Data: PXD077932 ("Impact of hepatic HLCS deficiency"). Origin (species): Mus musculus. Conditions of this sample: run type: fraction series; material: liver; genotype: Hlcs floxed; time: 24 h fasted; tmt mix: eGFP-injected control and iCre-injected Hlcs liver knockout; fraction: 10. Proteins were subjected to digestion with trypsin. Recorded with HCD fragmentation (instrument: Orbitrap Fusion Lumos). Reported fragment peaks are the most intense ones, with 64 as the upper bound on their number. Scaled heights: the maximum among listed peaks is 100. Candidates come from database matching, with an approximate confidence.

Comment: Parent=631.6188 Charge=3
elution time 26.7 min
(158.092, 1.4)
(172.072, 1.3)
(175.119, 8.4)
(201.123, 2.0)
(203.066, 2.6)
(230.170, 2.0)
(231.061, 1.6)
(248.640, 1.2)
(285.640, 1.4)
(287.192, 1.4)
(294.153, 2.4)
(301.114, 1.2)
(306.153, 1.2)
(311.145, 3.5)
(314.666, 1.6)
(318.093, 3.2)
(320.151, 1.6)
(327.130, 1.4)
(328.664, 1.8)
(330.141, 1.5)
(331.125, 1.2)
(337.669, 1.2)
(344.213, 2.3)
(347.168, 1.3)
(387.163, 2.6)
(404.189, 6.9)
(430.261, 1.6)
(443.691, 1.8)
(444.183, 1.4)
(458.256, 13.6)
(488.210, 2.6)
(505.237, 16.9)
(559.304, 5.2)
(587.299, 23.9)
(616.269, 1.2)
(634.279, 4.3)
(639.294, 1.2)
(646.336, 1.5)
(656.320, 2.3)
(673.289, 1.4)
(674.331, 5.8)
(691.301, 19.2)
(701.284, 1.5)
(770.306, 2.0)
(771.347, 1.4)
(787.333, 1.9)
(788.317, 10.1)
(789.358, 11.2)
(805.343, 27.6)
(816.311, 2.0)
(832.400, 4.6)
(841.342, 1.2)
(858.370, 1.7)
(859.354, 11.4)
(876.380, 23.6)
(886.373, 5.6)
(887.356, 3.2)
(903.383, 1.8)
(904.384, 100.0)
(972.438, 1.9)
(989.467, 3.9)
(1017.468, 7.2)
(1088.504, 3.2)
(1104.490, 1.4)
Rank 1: [TMT6plex]-GGNESDDLANGETGGDR
Probability: 99%
Close rivals: none
Mods: a TMT 6/10/11-plex tag on the N-terminus; Mass error: -0.1 ppm; Backbone bonds with an ion: 15 of 16; Protein's organism: Mus musculus; Observed mass: 1891.835 Da
Assignments: 175.12: y1 | 347.17: y3 | 404.19: y4 | 505.24: y5 | 634.28: y6 | 691.30: y7 | 805.34: y8 | 876.38: y9 | 989.47: y10 | 1104.49: y11 | 287.19: b1 | 344.21: b2 | 458.26: b3 | 587.30: b4 | 674.33: b5 | 789.36: b6 | 904.38: b7 | 1017.47: b8 | 1088.50: b9 | 158.09: y1-17 | 330.14: y3-17 | 387.16: y4-17 | 488.21: y5-17 | 616.27: y6-18 | 673.29: y7-18 | 787.33: y8-18 | 788.32: y8-17 | 858.37: y9-18 | 859.35: y9-17 | 972.44: y10-17 | 656.32: b5-18 | 771.35: b6-18 | 886.37: b7-18 | 887.36: b7-17 | 430.26: a3 | 559.30: a4 | 646.34: a5 | 172.07: internal GN | 203.07: internal SD | 231.06: internal DD | 301.11: internal GNE | 318.09: internal SDD | 331.13: internal NES | 230.17: intact tag